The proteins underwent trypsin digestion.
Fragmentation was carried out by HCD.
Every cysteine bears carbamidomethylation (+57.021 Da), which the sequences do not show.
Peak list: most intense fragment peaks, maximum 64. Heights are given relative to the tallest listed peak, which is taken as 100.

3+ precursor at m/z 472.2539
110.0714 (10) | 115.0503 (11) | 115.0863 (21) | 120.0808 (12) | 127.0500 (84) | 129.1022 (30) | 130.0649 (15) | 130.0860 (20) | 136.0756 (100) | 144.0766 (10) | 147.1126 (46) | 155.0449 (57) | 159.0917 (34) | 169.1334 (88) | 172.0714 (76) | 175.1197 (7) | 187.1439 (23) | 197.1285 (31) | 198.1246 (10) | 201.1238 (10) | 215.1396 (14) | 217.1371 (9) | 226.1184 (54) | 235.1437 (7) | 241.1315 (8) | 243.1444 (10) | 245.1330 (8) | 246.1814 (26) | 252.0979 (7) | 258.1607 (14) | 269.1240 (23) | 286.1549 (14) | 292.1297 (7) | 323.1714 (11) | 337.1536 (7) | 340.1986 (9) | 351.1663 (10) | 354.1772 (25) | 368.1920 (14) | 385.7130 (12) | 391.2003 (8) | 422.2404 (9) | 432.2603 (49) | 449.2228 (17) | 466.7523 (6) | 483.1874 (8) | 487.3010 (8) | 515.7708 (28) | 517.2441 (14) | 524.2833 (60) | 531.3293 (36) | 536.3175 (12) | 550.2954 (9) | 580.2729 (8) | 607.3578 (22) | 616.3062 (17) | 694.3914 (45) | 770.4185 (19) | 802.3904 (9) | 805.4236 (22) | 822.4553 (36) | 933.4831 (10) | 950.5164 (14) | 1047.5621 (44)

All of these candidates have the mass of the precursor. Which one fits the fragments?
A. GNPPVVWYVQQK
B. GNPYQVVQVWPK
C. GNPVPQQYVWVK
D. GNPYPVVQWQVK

C. Matched ions (b and y): 4 for A, 3 for B, 12 for C and 4 for D.

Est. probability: 0.99
Fragment matches: immonium Y at 136.0756, internal PV-28 at 169.1334, b2 at 172.0714, y8^2+ at 524.2833, b2-17 at 155.0449, internal PQ at 226.1184, y3 at 432.2603, y1 at 147.1126, y5 at 694.3914, y8 at 1047.5621, y6 at 822.4553, y4 at 531.3293, immonium W at 159.0917, internal PV at 197.1285, y1-18 at 129.1022, y8-17^2+ at 515.7708, y2 at 246.1814, internal PQQ at 354.1772, b3 at 269.1240, y6-17 at 805.4236, y1-17 at 130.0860, internal PQQYV at 616.3062, b4 at 368.1920, internal VW-28 at 258.1607, y7 at 950.5164, internal VW at 286.1549, internal PQQY at 517.2441, y7-17 at 933.4831, internal PQ-28 at 198.1246, a2 at 144.0766, b4-17 at 351.1663, a4 at 340.1986, internal PVPQQ at 550.2954, internal PVPQ at 422.2404, internal PQQYVW at 802.3904, internal QYV at 391.2003, a3 at 241.1315, b3-17 at 252.0979, internal QY at 292.1297